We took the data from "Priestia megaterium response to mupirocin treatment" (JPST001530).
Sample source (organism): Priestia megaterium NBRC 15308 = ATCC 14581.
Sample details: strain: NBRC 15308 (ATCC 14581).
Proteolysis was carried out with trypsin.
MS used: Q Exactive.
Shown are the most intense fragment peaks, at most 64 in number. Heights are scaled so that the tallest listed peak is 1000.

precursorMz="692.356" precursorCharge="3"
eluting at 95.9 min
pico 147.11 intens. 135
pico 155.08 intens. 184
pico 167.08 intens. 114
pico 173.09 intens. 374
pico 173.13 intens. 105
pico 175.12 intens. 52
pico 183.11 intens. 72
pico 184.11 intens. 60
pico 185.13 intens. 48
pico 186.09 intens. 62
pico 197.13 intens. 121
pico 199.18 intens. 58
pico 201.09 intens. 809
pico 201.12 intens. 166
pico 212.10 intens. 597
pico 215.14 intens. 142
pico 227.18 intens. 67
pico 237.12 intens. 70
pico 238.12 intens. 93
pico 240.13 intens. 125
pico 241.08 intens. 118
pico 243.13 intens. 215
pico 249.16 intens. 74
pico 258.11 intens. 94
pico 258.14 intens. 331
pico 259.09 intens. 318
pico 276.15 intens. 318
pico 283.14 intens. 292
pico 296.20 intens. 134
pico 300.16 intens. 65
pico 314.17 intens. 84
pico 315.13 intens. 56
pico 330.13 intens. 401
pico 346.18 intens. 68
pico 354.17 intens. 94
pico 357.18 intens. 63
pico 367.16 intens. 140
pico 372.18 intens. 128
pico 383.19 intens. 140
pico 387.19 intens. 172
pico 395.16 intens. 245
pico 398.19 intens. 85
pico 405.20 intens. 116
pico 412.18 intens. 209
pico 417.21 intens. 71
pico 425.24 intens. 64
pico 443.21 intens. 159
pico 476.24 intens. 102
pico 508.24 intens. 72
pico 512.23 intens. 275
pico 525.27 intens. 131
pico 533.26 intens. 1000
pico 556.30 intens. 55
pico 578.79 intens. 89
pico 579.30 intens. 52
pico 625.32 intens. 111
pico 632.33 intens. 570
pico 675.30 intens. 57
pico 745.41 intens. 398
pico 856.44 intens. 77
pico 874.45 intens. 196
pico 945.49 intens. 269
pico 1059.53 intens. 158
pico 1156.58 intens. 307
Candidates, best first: {"AEELLSLYPNAELVGAEEK": 0.99}
Theoretical neutral mass: 2074.0470 Da | Backbone bonds with an ion: 15 of 18 | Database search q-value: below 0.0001 | Source protein: Xaa-Pro dipeptidase (BG04_832, A0A0B6AGJ7) | Location: 114-132 | Species: Priestia megaterium | Order taken from the database: A1-E2, S6-Y8
Matched peaks:
pico 147.11 intens. 135 <y1>
pico 155.08 intens. 184 <n/a>
pico 167.08 intens. 114 <n/a>
pico 173.09 intens. 374 <a2>
pico 173.13 intens. 105 <int LS-CO>
pico 175.12 intens. 52 <n/a>
pico 183.11 intens. 72 <int LS-H2O>
pico 184.11 intens. 60 <int PN-CO>
pico 185.13 intens. 48 <n/a>
pico 186.09 intens. 62 <int NA>
pico 197.13 intens. 121 <n/a>
pico 199.18 intens. 58 <int LL-CO>
pico 201.09 intens. 809 <b2>
pico 201.12 intens. 166 <int LS>
pico 212.10 intens. 597 <int PN>
pico 215.14 intens. 142 <int EL-CO>
pico 227.18 intens. 67 <int LL>
pico 237.12 intens. 70 <n/a>
pico 238.12 intens. 93 <n/a>
pico 240.13 intens. 125 <n/a>
pico 241.08 intens. 118 <int EE-H2O>
pico 243.13 intens. 215 <int EL>
pico 249.16 intens. 74 <n/a>
pico 258.11 intens. 94 <int GAE>
pico 258.14 intens. 331 <y2-H2O>
pico 259.09 intens. 318 <int EE>
pico 276.15 intens. 318 <y2>
pico 283.14 intens. 292 <int PNA>
pico 296.20 intens. 134 <n/a>
pico 300.16 intens. 65 <n/a>
pico 314.17 intens. 84 <int AEL>
pico 315.13 intens. 56 <int NAE>
pico 330.13 intens. 401 <b3>
pico 346.18 intens. 68 <n/a>
pico 354.17 intens. 94 <int EEL-H2O>
pico 357.18 intens. 63 <int VGAE>
pico 367.16 intens. 140 <n/a>
pico 372.18 intens. 128 <int EEL>
pico 383.19 intens. 140 <n/a>
pico 387.19 intens. 172 <y3-H2O>
pico 395.16 intens. 245 <n/a>
pico 398.19 intens. 85 <n/a>
pico 405.20 intens. 116 <y3>
pico 412.18 intens. 209 <int PNAE>
pico 417.21 intens. 71 <n/a>
pico 425.24 intens. 64 <n/a>
pico 443.21 intens. 159 <b4>
pico 476.24 intens. 102 <y4>
pico 508.24 intens. 72 <n/a>
pico 512.23 intens. 275 <n/a>
pico 525.27 intens. 131 <int PNAEL>
pico 533.26 intens. 1000 <y5>
pico 556.30 intens. 55 <b5>
pico 578.79 intens. 89 <y11++>
pico 579.30 intens. 52 <n/a>
pico 625.32 intens. 111 <b6-H2O>
pico 632.33 intens. 570 <y6>
pico 675.30 intens. 57 <n/a>
pico 745.41 intens. 398 <y7>
pico 856.44 intens. 77 <y8-H2O>
pico 874.45 intens. 196 <y8>
pico 945.49 intens. 269 <y9>
pico 1059.53 intens. 158 <y10>
pico 1156.58 intens. 307 <y11>